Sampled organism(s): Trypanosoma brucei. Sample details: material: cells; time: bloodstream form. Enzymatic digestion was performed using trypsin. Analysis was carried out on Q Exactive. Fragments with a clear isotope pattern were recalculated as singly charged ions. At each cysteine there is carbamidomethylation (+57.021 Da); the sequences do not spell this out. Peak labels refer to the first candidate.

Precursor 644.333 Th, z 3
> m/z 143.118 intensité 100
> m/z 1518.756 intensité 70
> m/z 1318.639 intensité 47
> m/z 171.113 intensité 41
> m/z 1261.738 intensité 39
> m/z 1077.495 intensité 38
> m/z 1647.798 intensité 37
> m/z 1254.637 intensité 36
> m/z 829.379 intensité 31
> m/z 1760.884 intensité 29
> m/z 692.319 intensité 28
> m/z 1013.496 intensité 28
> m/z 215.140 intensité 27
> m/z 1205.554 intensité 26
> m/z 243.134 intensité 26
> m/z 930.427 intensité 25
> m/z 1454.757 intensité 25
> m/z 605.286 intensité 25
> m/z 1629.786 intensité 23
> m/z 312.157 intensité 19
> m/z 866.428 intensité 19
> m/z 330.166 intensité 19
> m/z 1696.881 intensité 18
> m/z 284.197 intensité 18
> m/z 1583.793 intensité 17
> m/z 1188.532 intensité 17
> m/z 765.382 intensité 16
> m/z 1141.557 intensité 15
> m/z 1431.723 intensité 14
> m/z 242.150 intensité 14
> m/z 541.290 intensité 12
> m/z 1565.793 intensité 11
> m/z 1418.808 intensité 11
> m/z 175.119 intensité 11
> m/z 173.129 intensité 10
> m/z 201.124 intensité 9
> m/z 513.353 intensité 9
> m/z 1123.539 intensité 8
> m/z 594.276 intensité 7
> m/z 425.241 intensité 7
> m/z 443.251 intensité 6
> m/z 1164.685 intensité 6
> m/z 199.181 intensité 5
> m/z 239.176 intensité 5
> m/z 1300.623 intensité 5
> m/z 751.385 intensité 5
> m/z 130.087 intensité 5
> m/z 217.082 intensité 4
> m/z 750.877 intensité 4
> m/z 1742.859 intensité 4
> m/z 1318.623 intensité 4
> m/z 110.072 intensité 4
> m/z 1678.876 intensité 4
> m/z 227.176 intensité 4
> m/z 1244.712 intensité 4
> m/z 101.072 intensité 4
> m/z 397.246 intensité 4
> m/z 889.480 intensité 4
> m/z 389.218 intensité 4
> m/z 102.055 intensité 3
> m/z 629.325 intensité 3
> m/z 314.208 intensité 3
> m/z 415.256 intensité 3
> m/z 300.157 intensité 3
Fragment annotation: 175.12 -> y1+, 605.29 -> y4+, 692.32 -> y5+, 829.38 -> y6+, 930.43 -> y7+, 1077.50 -> y8+, 1205.55 -> y9+, 1318.64 -> y10+, 1431.72 -> y11+, 1518.76 -> y12+, 1647.80 -> y13+, 1760.88 -> y14+, 171.11 -> b2+, 284.20 -> b3+, 541.29 -> y4-CH4SO+, 765.38 -> y6-CH4SO+, 866.43 -> y7-CH4SO+, 1013.50 -> y8-CH4SO+, 1141.56 -> y9-CH4SO+, 1188.53 -> y9-NH3+, 594.28 -> y9-H2O++, 1254.64 -> y10-CH4SO+, 1300.62 -> y10-H2O+, 1454.76 -> y12-CH4SO+, 750.88 -> y12-H2O++, 1583.79 -> y13-CH4SO+, 1629.79 -> y13-H2O+, 1696.88 -> y14-CH4SO+, 1742.86 -> y14-H2O+, 143.12 -> a2+, 173.13 -> int(SI-CO), 199.18 -> int(IL-CO), 201.12 -> int(SI), 215.14 -> int(LE-CO), 217.08 -> int(ES), 227.18 -> int(IL), 242.15 -> int(LQ), 243.13 -> int(LE), 312.16 -> int(LES-H2O), 314.21 -> int(SIL), 330.17 -> int(LES), 389.22 -> int(LQF), 443.25 -> int(ILES), 101.07 -> imm. Q, 102.06 -> imm. E, 110.07 -> imm. H, 751.39 -> y12-H2O++ isotope
Proposed sequence: GILESILQFTHSPM[Oxidation]WR
Assignment confidence: almost certain
Modifications: oxidation on M14
Matched intensity: 88%
Protein match: Cilia- and flagella-associated protein 36 (Tb10.70.1130, Q38B23)
Organism: Trypanosoma brucei
Precursor neutral mass: 1929.977 Da